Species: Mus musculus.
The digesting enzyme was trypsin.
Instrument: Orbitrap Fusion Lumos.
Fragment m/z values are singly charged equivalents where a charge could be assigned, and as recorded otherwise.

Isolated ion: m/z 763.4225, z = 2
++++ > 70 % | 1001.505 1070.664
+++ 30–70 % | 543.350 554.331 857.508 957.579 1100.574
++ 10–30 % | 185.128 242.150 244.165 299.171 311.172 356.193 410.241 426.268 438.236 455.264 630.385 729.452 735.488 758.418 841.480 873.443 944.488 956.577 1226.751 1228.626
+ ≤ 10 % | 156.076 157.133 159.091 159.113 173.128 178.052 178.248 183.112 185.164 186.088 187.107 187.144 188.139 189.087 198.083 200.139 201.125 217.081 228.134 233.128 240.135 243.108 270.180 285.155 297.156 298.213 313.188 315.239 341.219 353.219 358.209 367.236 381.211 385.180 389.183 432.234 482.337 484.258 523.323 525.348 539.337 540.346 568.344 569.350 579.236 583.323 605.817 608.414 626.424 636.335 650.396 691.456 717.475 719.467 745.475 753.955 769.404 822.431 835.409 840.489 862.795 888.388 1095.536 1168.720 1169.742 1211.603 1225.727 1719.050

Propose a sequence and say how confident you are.
LALQVGADGFPVNPK
Confidence: probable, 85%
Not ruled out: LALQVGADGFVPNPK [unlikely, 10%]

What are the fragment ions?
157.133  a2
185.128  b2
228.134  internal-VGA
244.165  y2
285.155  internal-QVG
298.213  b3
311.172  internal-PVN
313.188  internal-ALQ
341.219  internal-LQV
356.193  internal-QVGA
358.209  y3
426.268  b4
554.331  y5
605.817  y12-H2O++
758.418  y7
873.443  y8
944.488  y9
1001.505  y10
1100.574  y11
1211.603  y12-NH3
1228.626  y12

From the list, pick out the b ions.
b2, b3 and b4.

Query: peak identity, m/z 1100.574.
The ion observed at m/z 1100.574 is y11. It represents the last 11 residues (VGADGFPVNPK), charge 1+.

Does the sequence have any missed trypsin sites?
It has none.